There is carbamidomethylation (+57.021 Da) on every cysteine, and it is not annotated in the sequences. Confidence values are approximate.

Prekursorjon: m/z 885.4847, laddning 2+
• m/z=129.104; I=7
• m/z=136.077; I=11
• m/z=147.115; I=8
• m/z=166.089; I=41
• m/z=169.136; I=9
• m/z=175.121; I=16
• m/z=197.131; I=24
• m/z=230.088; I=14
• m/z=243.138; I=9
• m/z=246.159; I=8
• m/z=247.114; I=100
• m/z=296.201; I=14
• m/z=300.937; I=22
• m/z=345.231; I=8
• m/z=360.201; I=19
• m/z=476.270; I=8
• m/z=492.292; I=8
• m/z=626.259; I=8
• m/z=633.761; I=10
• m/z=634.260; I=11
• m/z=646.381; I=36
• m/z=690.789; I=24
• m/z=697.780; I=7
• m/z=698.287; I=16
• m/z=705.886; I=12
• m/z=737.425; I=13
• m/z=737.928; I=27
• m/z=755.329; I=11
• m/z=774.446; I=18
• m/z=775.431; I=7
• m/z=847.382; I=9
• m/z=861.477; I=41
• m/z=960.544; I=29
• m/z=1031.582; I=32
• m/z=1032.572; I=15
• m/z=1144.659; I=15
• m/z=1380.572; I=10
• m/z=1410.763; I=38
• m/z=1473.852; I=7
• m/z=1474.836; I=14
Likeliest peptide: VM[Oxidation]IPSFVNQFVMTLK
Assignment confidence: 0.90
Also possible: none close
Intensity explained: 28% | Protein: Glutamine ABC transporter substrate-binding protein GlnH (BTBSAS_90038, A0A1D2L6T5) | Protein's organism: Brochothrix thermosphacta
Explained peaks: 129.104 y1-H2O; 147.115 y1; 247.114 b2; 296.201 b3-CH4SO; 360.201 b3; 492.292 y4; 705.886 y12++; 1410.763 y12

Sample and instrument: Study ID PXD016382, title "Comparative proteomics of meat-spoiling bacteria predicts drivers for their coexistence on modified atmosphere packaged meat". Sample details: material: bacterial cells; medium: meat simulation medium; time: exponential growth phase. The enzyme used for digestion was trypsin. The instrument in this experiment was Q Exactive HF-X; ions were fragmented by HCD.